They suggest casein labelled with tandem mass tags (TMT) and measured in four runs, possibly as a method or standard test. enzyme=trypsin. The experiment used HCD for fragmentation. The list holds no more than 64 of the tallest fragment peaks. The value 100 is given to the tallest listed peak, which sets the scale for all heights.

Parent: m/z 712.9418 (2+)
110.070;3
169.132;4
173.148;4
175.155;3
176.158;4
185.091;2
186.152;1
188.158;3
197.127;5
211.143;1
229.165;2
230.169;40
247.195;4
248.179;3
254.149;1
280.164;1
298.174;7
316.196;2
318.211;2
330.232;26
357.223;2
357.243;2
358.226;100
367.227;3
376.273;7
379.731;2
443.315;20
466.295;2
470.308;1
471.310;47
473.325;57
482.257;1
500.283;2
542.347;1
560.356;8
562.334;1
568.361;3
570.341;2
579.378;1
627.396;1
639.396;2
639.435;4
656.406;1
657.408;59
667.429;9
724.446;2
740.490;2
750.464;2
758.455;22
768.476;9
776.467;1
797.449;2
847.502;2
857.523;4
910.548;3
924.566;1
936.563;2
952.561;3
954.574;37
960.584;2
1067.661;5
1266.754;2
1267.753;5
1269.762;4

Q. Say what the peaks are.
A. 358.226 (b(1)), 657.408 (y(4)), 473.325 (y(2)), 471.310 (b(2)), 230.169 (whole tag), 954.574 (y(7)), 330.232 (a(1)), 758.455 (y(5)), 443.315 (a(2)), 667.429 (b(4)), 768.476 (b(5)), 560.356 (y(3)), 376.273 (y(1)), 298.174 (internal PVT), 1067.661 (y(8)), 197.127 (internal PV), 169.132 (internal PV-CO), 639.435 (a(4)), 857.523 (y(6)), 568.361 (b(3)), 952.561 (b(7)), 936.563 (y(7)-H2O), 750.464 (b(5)-H2O), 639.396 (y(4)-H2O), 379.731 (y(5)²⁺), 185.091 (internal PS), 482.257 (internal PVTPS), 280.164 (internal PVT-H2O), 211.143 (internal IP), 924.566 (a(7)), 542.347 (y(3)-H2O)

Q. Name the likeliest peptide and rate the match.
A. [TMT6plex]-QIPVTPSPK[TMT6plex]
Match confidence: 99%